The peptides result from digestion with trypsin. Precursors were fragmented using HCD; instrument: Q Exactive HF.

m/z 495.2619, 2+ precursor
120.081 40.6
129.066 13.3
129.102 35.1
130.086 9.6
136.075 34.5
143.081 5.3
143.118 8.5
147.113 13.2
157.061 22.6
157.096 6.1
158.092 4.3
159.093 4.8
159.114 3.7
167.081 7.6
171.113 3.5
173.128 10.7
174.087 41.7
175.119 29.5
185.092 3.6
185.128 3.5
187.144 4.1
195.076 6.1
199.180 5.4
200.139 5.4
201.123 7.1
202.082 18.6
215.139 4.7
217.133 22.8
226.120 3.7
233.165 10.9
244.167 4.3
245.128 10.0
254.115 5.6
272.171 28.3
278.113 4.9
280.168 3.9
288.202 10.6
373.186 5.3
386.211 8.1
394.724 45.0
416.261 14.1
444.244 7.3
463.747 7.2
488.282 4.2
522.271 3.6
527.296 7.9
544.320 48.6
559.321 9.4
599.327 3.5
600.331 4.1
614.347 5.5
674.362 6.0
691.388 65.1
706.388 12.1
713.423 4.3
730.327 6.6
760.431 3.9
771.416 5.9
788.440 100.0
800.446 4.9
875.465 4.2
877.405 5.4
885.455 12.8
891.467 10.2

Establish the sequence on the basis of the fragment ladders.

The neutral mass calculated from the precursor m/z 495.2619 and charge 2+ is 988.509 Da.

Start at 19.018 (water plus a proton) and follow the y series from the C-terminus:
y1 175.119: +156.101 = R
y2 288.202: +113.083 = L/I
y3 416.261: +128.059 = Q
y4 544.320: +128.059 = Q
y5 691.388: +147.068 = F
y6 788.440: +97.052 = P
y7 875.465: +87.025 = S
MH+ minus the last y ion: 114.05 = N

The peptide comes out as NSPFQQLR, calculated mass 988.509 Da. Note that the steps do not separate L from I.

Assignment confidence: 0.99
Fragment annotation:
120.081	immonium F
157.096	int(SP-CO)
158.092	y1-NH3+
167.081	int(SP-H2O)
174.087	a2+
175.119	y1+
185.092	int(SP)
202.082	b2+
217.133	int(PF-CO)
245.128	int(PF)
288.202	y2+
373.186	int(PFQ)
386.211	y6-NH3++
394.724	y6++
416.261	y3+
527.296	y4-NH3+
544.320	y4+
674.362	y5-NH3+
691.388	y5+
771.416	y6-NH3+
788.440	y6+
875.465	y7+